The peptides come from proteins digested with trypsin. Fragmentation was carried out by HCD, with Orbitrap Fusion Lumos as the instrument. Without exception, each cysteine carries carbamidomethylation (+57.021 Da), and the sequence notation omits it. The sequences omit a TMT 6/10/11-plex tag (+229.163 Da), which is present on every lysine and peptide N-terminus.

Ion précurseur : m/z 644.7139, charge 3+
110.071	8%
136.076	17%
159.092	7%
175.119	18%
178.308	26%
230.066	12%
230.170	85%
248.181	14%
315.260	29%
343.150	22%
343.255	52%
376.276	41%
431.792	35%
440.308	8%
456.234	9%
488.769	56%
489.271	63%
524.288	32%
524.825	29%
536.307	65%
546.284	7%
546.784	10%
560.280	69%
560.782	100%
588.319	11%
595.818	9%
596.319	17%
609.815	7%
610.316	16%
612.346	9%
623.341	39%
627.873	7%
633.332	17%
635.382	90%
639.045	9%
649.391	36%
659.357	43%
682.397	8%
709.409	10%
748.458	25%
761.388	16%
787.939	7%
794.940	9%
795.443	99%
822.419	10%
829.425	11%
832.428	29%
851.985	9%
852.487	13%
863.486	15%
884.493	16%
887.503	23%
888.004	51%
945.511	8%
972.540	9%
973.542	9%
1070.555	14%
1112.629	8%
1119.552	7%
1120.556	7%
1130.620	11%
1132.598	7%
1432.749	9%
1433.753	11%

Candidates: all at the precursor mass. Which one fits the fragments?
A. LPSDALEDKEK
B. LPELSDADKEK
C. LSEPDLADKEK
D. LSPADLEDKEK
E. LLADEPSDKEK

The answer is B.

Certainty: near certain, 99%
Annotated peaks: y1 376.276, y3++ 431.792, y5++ 524.825, y8++ 682.397, y10++ 795.443, b1 343.255, b2 440.308, b6 884.493, b8 1070.555, a1 315.260, parent-NH3+++ 639.045, int DADK 659.357, whole tag 230.170